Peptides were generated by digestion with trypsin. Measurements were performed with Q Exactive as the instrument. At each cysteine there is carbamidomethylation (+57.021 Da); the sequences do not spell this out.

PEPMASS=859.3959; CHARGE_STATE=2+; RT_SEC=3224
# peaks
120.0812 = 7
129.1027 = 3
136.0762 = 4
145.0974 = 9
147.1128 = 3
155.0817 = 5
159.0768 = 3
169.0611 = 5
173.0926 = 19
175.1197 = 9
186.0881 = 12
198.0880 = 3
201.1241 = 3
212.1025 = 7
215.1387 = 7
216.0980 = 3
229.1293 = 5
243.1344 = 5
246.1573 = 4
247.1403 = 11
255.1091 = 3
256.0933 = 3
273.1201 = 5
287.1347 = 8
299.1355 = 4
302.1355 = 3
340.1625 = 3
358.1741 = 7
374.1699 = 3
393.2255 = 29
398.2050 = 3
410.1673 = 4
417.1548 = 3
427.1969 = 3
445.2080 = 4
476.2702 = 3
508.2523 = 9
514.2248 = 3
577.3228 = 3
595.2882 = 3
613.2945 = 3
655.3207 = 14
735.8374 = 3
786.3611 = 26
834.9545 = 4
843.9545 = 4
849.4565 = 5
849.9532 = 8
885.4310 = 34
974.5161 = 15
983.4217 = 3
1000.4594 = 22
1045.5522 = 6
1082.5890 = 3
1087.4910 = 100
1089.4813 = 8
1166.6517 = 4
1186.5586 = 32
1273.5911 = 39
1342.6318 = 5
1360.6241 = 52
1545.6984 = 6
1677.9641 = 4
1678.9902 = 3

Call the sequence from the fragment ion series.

For precursor m/z 859.3959 and charge 2+: neutral mass 1716.777 Da.

y series read C-terminus first; origin at water plus a proton (19.018):
y1 175.1197: +156.1019 = R
y2 246.1573: +71.0376 = A
y3 393.2255: +147.0682 = F
y4 508.2523: +115.0268 = D
y5 655.3207: +147.0684 = F
y6 786.3611: +131.0404 = M
y7 885.4310: +99.0699 = V
y8 1000.4594: +115.0284 = D
y9 1087.4910: +87.0316 = S
y10 1186.5586: +99.0676 = V
y11 1273.5911: +87.0325 = S
y12 1360.6241: +87.0330 = S
y14 1545.6984: +185.0743 = a gap, perhaps A + N, or G + Q
End of the y ladder to MH+: 172.09 = a gap, perhaps A + T

b fragments, read from the N-terminus, starting with one proton (1.007):
b2 173.0926: +172.0853 = a gap, perhaps A + T
b4 358.1741: +185.0815 = a gap, perhaps A + N, or G + Q
b5 445.2080: +87.0339 = S

Putting the steps together: [172.0853 Da][185.0815 Da]SSVSDVMFDFAR. This is not a full sequence.

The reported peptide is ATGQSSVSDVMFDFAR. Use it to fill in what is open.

Gap 172.0853 -> AT (172.085)
Gap 185.0815 -> GQ (185.080)
Its calculated mass is 1716.778 Da, and the precursor gives 1716.777.

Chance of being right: 99%
Fragment assignments: 120.0812 imm. F, 145.0974 a2, 155.0817 b2-H2O, 159.0768 internal TG, 173.0926 b2, 175.1197 y1, 186.0881 internal GQ, 198.0880 internal QS-H2O, 212.1025 b3-H2O, 216.0980 internal QS, 229.1293 y2-NH3, 246.1573 y2, 255.1091 internal GQS-H2O, 273.1201 internal GQS, 287.1347 internal TGQ, 302.1355 internal VSD, 340.1625 b4-H2O, 358.1741 b4, 374.1699 internal TGQS, 393.2255 y3, 427.1969 b5-H2O, 445.2080 b5, 508.2523 y4, 514.2248 b6-H2O, 613.2945 b7-H2O, 655.3207 y5, 735.8374 y13-H2O++, 786.3611 y6, 885.4310 y7, 1000.4594 y8, 1087.4910 y9, 1186.5586 y10, 1273.5911 y11, 1360.6241 y12, 1545.6984 y14